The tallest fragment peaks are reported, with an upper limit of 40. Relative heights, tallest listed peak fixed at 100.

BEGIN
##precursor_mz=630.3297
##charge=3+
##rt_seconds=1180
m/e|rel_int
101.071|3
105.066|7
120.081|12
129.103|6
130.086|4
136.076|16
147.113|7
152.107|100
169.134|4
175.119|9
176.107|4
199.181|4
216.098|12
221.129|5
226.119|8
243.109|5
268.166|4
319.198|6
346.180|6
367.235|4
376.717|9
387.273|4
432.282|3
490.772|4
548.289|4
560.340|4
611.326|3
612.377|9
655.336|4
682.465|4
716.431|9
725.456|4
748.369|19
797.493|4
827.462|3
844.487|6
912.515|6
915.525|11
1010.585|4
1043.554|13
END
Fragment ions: 101.071 imm(Q); 129.103 y1-H2O; 130.086 y1-NH3; 136.076 imm(Y); 147.113 y1; 226.119 b3-H2O; 243.109 internal-NGA; 319.198 y3; 432.282 y4; 560.340 y5; 611.326 y17^3; 716.431 y7; 827.462 y8-NH3; 844.487 y8; 915.525 y9
Leading candidate: GSVENGAYK[Crotonyl]AQGVQLTAK
Reliability: 90%
PTMs: crotonylation on K9
Theoretical neutral mass: 1887.9690 Da
Mass error: -0.9 ppm
Matched intensity: 27%
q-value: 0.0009
Protein: Outer membrane protein A (ompA, P0A911)
Location: 86-103
Protein's organism: Escherichia coli
Order taken from the database: S2-K9, G12-V13, T16-A17

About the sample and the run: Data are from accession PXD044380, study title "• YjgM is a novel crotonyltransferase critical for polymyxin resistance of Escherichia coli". This one is from Escherichia coli. Experimental condition: material: whole-cell protein; genotype: wild type; extract: crotonyl-lysine peptide enrichment. Digested with trypsin. Spectra were acquired by HCD fragmentation; the instrument was Q Exactive.